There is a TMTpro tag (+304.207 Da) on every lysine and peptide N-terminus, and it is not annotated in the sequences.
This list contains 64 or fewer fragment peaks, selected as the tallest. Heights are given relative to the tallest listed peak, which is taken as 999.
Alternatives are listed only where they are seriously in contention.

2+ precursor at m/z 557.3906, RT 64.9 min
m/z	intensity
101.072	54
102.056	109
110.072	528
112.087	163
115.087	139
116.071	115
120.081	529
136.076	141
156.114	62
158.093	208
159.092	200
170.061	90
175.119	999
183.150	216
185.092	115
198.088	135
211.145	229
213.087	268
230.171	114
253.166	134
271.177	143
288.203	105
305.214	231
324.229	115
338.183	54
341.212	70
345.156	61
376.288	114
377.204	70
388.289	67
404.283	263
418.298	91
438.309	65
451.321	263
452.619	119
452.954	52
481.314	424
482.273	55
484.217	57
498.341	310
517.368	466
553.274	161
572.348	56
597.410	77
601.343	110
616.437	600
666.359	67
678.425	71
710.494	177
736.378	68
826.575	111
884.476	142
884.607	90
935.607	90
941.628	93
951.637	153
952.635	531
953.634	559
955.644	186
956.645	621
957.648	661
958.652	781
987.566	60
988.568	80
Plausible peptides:
  VLVPLLR (98%)
PTMs: only the fixed ones | Calculated mass: 1112.7606 Da | Intensity explained: 34% | Order not shown by the fragments: P4-L5
Ion assignments:
Imm-R-17 112.09
y1-17 158.09
y1 175.12
y2-17 271.18
y2 288.20
tag ion 305.21
internal-PLL 324.23
a1 376.29
b1 404.28
y4-17 481.31
y4 498.34
b2 517.37
y5 597.41
b3 616.44
y6 710.49
b5 826.58

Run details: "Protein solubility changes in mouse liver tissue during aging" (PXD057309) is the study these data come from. The specimen is from Mus musculus. Digested with trypsin. MS2 spectra: HCD, acquired on Orbitrap Exploris 480.